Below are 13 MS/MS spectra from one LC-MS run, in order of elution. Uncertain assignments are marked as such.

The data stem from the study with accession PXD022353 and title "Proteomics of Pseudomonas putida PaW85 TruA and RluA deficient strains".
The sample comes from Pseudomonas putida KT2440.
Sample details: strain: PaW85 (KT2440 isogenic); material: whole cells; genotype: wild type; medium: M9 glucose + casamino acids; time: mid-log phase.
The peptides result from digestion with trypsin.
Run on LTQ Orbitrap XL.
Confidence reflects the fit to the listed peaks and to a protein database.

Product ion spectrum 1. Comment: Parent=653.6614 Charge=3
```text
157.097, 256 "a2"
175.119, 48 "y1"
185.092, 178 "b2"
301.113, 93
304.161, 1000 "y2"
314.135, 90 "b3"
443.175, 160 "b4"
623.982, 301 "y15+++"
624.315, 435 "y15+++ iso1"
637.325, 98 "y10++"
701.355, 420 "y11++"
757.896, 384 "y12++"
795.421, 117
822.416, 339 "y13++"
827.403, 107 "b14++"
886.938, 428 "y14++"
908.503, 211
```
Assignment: SPEEIQAEQKRELDER at M+2 (confidence 85%); or something else (confidence 15%)
Share of listed intensity explained: 91% | Organism: Pseudomonas putida

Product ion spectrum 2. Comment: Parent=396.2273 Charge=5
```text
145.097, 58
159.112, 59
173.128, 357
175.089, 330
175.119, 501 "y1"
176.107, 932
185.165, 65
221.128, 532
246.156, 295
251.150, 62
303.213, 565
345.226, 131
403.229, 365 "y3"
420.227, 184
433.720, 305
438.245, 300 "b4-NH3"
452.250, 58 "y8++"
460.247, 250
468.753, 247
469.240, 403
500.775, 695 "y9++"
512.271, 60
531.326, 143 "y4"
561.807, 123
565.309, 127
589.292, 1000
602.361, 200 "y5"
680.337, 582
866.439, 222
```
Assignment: QLRGASLLHPSDVAKVER at M+1 (confidence 90%)
Share of listed intensity explained: 25% | Organism: Pseudomonas putida

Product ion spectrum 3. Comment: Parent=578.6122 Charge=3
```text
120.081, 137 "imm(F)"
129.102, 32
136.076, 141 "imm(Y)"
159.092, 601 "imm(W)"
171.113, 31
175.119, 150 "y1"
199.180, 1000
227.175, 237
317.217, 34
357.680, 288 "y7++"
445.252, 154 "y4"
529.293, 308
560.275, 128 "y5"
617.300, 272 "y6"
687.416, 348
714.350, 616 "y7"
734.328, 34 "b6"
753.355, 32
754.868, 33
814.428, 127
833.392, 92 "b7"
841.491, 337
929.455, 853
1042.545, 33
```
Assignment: FTQGHYVWPGDAAQR at M+1 (confidence 99%)
Share of listed intensity explained: 43% | Organism: Pseudomonas putida

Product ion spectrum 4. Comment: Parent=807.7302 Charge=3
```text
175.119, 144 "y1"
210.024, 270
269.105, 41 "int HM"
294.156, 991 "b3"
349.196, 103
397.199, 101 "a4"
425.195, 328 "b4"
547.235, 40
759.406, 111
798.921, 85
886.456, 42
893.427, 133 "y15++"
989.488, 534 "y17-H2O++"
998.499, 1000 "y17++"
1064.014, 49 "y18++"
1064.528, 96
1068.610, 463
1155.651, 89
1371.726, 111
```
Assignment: VGHMPLPPYIDRPDEGADRER at M+1 (confidence 60%); or something else (confidence 40%)

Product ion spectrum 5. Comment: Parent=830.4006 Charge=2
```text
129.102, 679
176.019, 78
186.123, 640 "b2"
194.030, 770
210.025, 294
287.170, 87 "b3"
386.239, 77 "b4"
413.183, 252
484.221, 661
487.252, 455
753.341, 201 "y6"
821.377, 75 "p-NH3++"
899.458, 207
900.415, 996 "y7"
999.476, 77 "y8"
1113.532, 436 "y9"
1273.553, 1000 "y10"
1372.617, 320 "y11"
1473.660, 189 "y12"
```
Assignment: GKTVC[Carbamidomethyl]NVFFENSTR at M+1 (confidence 99%)
Share of listed intensity explained: 55% | Organism: Pseudomonas putida

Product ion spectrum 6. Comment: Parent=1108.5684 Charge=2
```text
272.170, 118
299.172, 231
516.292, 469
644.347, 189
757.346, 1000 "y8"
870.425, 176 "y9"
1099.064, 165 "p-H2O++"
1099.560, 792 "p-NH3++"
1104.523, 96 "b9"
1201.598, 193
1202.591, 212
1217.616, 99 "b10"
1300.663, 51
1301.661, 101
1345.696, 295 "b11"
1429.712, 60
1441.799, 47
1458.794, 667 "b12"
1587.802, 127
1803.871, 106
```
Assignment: QIRDEAYVEIKLPGADQAAQ at M+1 (confidence 60%); or something else (confidence 40%)

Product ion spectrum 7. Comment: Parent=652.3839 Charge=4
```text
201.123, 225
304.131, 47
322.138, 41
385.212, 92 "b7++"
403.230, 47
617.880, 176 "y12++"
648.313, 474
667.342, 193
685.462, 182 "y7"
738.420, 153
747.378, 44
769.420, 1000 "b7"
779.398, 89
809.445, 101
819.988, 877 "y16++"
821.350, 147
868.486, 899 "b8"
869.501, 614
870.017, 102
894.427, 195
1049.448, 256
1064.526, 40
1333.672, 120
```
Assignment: LVRVEGDVVGAYLHGNKIGAVVVLK at M+1 (confidence 35%); or LVRVEGDVVGAYLHGNKIGVAVVLK at M+1 (confidence 25%); or something else (confidence 40%)
The fragments do not clearly separate these candidates.

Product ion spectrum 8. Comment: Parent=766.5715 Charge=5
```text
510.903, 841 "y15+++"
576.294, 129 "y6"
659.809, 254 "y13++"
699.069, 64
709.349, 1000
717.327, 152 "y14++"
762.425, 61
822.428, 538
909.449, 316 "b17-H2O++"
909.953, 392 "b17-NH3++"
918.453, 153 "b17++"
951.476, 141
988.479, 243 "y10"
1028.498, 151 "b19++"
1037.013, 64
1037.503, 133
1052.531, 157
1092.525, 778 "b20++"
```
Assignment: AAETASGYIQHHLQNLTYGQLPDGSWGFAHSAAEAK at M+2 (confidence 60%); or something else (confidence 40%)

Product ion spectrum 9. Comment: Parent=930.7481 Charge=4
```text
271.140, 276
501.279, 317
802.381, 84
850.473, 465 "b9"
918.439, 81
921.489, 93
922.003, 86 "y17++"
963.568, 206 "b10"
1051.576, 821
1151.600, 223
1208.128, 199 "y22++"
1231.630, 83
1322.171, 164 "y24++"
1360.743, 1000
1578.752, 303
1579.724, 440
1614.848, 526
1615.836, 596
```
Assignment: LHLASGSALLIDLNSNQELYSSHADRVVPIASVTK at M+1 (confidence 60%); or something else (confidence 40%)

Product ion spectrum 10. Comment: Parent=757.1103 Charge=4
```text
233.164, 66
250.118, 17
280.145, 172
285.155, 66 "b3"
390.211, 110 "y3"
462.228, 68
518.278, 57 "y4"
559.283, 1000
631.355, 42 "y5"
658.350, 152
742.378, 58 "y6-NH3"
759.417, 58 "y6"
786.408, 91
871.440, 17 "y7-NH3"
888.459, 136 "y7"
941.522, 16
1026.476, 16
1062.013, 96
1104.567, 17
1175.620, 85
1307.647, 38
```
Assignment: GINYSISSAC[Carbamidomethyl]ATSAHC[Carbamidomethyl]IGTALEQIQWGK at M+2 (confidence 20%); or GLNYSISSAC[Carbamidomethyl]ATSAHC[Carbamidomethyl]IGTALEQIQWGK at M+2 (confidence 20%); or GIN[Deamidated]YSISSAC[Carbamidomethyl]ATSAHC[Carbamidomethyl]IGTALEQIQWGK at M+1 (confidence 20%); or something else (confidence 40%)

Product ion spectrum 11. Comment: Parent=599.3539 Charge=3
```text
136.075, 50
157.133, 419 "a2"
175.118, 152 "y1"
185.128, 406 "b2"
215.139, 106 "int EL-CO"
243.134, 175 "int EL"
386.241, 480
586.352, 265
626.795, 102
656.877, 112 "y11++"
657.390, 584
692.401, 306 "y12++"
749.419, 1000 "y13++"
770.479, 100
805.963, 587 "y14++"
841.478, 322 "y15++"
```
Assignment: LAINADLALVRDELLR at M+1 (confidence 85%); or LAINADLALVRDEILR at M+1 (confidence 5%)
The I/L forms fit the peaks equally well.
Share of listed intensity explained: 69% | Organism: Pseudomonas putida

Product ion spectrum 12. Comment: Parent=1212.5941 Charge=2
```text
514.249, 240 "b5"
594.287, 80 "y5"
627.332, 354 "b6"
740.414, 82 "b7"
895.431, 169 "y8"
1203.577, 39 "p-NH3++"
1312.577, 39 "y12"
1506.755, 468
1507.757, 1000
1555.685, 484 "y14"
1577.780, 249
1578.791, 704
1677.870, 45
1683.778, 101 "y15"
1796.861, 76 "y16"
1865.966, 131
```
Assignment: ALAEEILKGWNSTDGMLSQMTK at M+1 (confidence 90%)
Share of listed intensity explained: 39% | Organism: Pseudomonas putida

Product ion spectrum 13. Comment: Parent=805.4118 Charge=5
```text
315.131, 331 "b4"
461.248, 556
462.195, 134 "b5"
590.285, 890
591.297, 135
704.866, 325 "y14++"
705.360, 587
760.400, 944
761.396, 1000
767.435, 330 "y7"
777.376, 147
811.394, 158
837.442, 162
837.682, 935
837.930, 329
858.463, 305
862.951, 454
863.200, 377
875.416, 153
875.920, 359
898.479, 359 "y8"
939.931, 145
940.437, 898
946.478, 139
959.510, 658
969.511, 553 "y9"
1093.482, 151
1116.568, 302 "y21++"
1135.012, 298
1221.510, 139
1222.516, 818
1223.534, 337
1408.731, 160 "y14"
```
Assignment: GGAEFITPLTLQALSGHPVHMDLLDPAAEAAMGHIELAK at M+1 (confidence 30%); or GGAEFITPLTLQ[Deamidated]ALSGHPVHMDLLDPAAEAAMGHIELAK (confidence 30%); or something else (confidence 40%)
Either deamidation, or the instrument picked a heavier isotope.